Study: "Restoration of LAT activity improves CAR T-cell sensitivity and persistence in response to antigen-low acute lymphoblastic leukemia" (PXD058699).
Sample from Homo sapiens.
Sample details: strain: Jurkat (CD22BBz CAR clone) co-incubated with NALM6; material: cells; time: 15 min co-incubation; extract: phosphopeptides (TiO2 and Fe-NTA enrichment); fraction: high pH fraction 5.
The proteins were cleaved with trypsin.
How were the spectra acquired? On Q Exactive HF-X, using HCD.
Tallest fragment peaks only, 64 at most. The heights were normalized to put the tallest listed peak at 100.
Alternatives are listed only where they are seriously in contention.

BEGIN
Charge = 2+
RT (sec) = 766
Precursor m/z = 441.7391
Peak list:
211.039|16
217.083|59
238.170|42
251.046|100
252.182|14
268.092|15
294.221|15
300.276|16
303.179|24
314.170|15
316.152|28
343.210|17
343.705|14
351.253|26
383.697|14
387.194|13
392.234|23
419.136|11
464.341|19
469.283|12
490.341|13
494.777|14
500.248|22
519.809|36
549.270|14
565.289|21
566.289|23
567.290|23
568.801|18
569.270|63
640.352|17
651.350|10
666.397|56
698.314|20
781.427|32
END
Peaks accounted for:
y2: 238.17
y3: 351.25
y4: 464.34
y6: 666.40
y7: 781.43
b2: 217.08
b4: 419.14
int. SDI: 316.15
Sequence: TDSDIISK[+4.0251]
Confidence: 99%
Not ruled out: nothing close
PTMs: a SILAC label on K8 | Chemical formula: C36H59[2H]4N9O16 | Precursor mass error: -0.8 ppm | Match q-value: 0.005 | Protein: U2 small nuclear ribonucleoprotein B'' (SNRPB2, P08579) | Residues: 86-93 | Organism: Homo sapiens | Order not shown by the fragments: S3-D4, S7-K8